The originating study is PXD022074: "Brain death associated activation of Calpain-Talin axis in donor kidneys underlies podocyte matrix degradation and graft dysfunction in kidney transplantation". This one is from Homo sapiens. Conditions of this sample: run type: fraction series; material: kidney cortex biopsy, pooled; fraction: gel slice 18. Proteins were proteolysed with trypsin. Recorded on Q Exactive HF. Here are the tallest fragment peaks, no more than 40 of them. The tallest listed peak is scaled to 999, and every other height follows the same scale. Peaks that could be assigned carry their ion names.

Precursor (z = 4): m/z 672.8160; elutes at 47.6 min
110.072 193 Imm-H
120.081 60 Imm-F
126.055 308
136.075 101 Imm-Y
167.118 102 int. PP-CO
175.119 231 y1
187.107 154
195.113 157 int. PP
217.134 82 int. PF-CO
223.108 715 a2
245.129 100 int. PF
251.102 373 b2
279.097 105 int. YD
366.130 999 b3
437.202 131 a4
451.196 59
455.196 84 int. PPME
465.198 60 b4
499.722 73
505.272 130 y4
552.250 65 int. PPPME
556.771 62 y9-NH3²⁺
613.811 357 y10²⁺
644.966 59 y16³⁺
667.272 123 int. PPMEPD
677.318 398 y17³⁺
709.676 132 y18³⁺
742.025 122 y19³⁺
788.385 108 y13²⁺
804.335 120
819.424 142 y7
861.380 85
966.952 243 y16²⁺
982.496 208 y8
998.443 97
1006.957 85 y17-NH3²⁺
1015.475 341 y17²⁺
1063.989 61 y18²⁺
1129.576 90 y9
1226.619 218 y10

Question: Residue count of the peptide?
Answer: 23 residues long.

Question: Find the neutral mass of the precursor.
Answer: Mass (neutral) 2687.235 Da, computed as (m/z − 1.00728) × 4.

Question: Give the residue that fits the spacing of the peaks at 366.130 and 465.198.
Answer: A difference of 99.068 is observed; it matches valine (V), residue mass 99.068.

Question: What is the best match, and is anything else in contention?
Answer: SYDVPPPPMEPDHPFYSNISKDR
Confidence: 0.99

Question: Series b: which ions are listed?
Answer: b2, b3 and b4.